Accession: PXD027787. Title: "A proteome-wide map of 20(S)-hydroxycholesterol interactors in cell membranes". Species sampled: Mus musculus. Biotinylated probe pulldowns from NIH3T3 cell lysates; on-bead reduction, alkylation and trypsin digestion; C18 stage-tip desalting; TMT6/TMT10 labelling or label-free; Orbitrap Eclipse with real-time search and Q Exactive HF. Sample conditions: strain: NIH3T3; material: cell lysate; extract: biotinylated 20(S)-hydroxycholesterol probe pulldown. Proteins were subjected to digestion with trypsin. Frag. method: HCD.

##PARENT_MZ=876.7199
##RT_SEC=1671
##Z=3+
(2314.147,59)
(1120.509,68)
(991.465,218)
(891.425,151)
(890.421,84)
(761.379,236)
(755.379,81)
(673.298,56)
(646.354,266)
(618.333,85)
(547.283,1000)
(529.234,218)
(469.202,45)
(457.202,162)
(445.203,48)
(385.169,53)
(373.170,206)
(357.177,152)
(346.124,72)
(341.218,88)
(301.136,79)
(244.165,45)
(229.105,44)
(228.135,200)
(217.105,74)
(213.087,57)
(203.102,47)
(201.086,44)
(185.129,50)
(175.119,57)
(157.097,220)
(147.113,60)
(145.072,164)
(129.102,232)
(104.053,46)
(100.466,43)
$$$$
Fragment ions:
175.119 → y1 +R
547.283 → y5
646.354 → y6 +V
761.379 → y7 +D
890.421 → y8 +E
991.465 → y9 +T
1120.509 → y10 +E
157.097 → b1 +(+43.01)-L
228.135 → b2 +A
357.177 → b3 +E
217.105 → y4-NH3^2
129.102 → a1
201.086 → AE internal
346.124 → ETD internal
373.170 → PTSS internal
104.053 → imm(M)
Assignment: (+43.01)-LAETEETDKSETMETEDVPTSSR
P(correct): 0.40
Observed mass: 2627.138 Da